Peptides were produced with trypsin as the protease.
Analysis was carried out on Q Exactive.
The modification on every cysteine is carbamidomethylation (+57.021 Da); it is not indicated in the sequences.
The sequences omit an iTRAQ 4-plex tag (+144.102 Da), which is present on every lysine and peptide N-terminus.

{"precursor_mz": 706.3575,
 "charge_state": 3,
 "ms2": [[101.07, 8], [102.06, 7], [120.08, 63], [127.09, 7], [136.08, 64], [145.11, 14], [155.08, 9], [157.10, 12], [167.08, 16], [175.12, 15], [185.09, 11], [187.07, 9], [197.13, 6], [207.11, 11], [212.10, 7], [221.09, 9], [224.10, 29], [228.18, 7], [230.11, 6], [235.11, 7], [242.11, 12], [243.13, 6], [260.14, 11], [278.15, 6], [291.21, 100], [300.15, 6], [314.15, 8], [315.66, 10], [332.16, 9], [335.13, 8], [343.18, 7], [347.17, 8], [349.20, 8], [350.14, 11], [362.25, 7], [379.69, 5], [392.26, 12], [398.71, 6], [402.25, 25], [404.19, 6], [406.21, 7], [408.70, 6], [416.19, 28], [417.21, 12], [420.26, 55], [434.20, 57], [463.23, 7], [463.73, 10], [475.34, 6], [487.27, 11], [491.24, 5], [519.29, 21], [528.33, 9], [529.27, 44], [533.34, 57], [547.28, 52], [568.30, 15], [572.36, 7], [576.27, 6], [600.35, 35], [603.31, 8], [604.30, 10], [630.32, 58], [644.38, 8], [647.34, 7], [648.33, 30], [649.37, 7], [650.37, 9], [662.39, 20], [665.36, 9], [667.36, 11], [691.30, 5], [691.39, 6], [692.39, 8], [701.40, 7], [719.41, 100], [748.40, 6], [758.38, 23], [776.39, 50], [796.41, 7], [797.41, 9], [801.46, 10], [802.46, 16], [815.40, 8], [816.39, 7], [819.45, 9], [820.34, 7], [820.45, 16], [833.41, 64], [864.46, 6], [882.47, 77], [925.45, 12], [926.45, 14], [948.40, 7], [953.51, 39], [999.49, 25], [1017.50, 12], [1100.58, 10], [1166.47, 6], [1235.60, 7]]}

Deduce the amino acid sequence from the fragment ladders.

A neutral mass of 2116.051 Da follows from the precursor at m/z 706.3575 with charge 3+.

The y-ion series, read from the C-terminus, with a start of 19.018 (water plus a proton):
y1 291.21: +272.19 = K(+144.10)
y2 420.26: +129.05 = E
y3 533.34: +113.08 = L/I
y4 662.39: +129.05 = E
y5 719.41: +57.02 = G
y6 882.47: +163.06 = Y
y7 953.51: +71.04 = A
y8 1100.58: +147.07 = F
Gap from the last y ion to MH+: 1016.48 = an unassigned stretch

From the N-terminus, the b series, with one proton (1.007) as its origin:
b1 260.14: +259.13 = D with the terminal +144.10
b2 347.17: +87.03 = S
b3 434.20: +87.03 = S
b4 547.28: +113.08 = L/I
b5 648.33: +101.05 = T
b6 776.39: +128.06 = Q
b7 833.41: +57.02 = G
b9 1017.50: +184.09 = maybe P + S; order not shown
b11 1235.60: +218.10 = maybe A + F; order not shown

The steps fix DSSLTQG(184.09 Da)FAYGELEK, where a mass stands for residues that they leave open. I and L are not distinguished.

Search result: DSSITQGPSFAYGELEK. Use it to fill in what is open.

PS accounts for the 184.09 gap (calc. 184.085).
Calculated mass 2116.057 Da; observed 2116.051 Da.

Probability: 99%
Fragment assignments: y(1) +K at 291.21, y(2) +E at 420.26, y(3) +L at 533.34, y(4) +E at 662.39, y(5) +G at 719.41, y(6) +Y at 882.47, y(7) +A at 953.51, y(8) +F at 1100.58, b(1) +D at 260.14, b(2) +S at 347.17, b(3) +S at 434.20, b(4) +I at 547.28, b(5) +T at 648.33, b(6) +Q at 776.39, b(7) +G at 833.41, b(9) +PS at 1017.50, b(11) +FA at 1235.60, y(2)-H2O at 402.25, y(4)-H2O at 644.38, y(5)-H2O at 701.40, y(6)-H2O at 864.46, b(3)-H2O at 416.19, b(4)-H2O at 529.27, b(5)-H2O at 630.32, b(6)-H2O at 758.38, b(7)-H2O at 815.40, b(7)-NH3 at 816.39, b(9)-H2O at 999.49, a(3) at 406.21, a(4) at 519.29, a(6) at 748.40, GP-CO internal at 127.09, GP internal at 155.08, PS-CO internal at 157.10, PS-H2O internal at 167.08, PS internal at 185.09, GE internal at 187.07, SF-CO internal at 207.11, TQ-H2O internal at 212.10, YG internal at 221.09, GPS-H2O internal at 224.10, TQ internal at 230.11, SF internal at 235.11, GPS internal at 242.11, EL internal at 243.13, GEL internal at 300.15, PSF-H2O internal at 314.15, PSF internal at 332.16, YGE internal at 350.14, Q immonium at 101.07, E immonium at 102.06, F immonium at 120.08, Y immonium at 136.08